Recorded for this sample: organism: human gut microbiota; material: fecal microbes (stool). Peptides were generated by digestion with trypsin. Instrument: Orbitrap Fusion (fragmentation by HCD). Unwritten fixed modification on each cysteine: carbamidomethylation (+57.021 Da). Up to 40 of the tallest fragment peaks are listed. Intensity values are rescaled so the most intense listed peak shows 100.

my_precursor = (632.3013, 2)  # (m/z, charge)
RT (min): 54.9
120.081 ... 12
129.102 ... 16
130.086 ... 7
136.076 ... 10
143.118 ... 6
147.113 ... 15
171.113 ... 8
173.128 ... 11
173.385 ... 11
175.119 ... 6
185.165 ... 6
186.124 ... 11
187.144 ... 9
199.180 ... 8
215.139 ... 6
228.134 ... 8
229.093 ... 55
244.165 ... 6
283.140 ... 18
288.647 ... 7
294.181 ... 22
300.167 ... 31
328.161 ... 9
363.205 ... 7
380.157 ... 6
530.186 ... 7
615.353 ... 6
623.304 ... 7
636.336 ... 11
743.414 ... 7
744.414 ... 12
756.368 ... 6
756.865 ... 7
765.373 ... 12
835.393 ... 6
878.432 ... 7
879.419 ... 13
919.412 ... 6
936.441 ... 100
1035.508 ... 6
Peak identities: 120.08 -> immonium F | 129.10 -> y1-H2O | 130.09 -> y1-NH3 | 147.11 -> y1 | 229.09 -> b3 | 294.18 -> y2 | 300.17 -> a4 | 328.16 -> b4 | 636.34 -> y5 | 765.37 -> y6 | 879.42 -> y7 | 919.41 -> y8-NH3 | 936.44 -> y8 | 1035.51 -> y9
Assignment: GGNVGNENDIFK
Posterior probability: 99%
Runners-up: none found
PTMs: none | Calculated monoisotopic mass: 1262.5891 Da | Matched intensity: 60% | Observed mass: 1262.588 Da | Termini: one end was not made by the enzyme | Stretches of unproven order: G1-N3, N8-I10